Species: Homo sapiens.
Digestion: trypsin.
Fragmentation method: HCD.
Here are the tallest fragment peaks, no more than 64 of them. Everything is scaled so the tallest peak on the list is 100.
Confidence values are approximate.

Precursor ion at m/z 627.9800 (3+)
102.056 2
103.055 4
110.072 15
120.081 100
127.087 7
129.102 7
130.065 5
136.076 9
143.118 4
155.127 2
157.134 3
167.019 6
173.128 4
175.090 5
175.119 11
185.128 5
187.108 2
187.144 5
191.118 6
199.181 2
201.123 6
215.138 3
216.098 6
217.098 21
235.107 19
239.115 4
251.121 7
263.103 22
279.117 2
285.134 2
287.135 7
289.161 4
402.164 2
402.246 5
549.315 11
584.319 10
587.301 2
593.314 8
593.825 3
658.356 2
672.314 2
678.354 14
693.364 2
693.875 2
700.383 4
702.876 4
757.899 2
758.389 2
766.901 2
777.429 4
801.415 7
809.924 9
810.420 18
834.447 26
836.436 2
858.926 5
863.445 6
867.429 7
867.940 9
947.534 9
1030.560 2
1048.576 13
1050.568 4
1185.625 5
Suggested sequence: FDSQAFHTIGVEFLNR selected as M+1 [fairly high, 85%]
Mods: none
Monoisotopic mass: 1879.9217 Da
Share of listed intensity explained: 71%
Species: Homo sapiens
Stretches of unproven order: S3-F6
Assignments: {"immonium E": 102.056, "immonium H": 110.072, "immonium F": 120.081, "y1": 175.119, "int(TI-CO)": 187.144, "int(TI)": 215.138, "int(SQ)": 216.098, "a2": 235.107, "int(HT)": 239.115, "b2": 263.103, "int(FH)": 285.134, "int(SQA)": 287.135, "y2": 289.161, "int(DSQA)": 402.164, "y3": 402.246, "y4": 549.315, "y10-H2O^2": 584.319, "y10^2": 593.314, "y5": 678.354, "y12-H2O^2": 693.364, "y13-NH3^2": 757.899, "y6": 777.429, "y14-NH3^2": 801.415, "y14^2": 809.924, "y14^2 M+1": 810.420, "y7": 834.447, "y15-NH3^2": 858.926, "y15^2": 867.429, "y8": 947.534, "y9-H2O": 1030.560, "y9": 1048.576, "y10": 1185.625}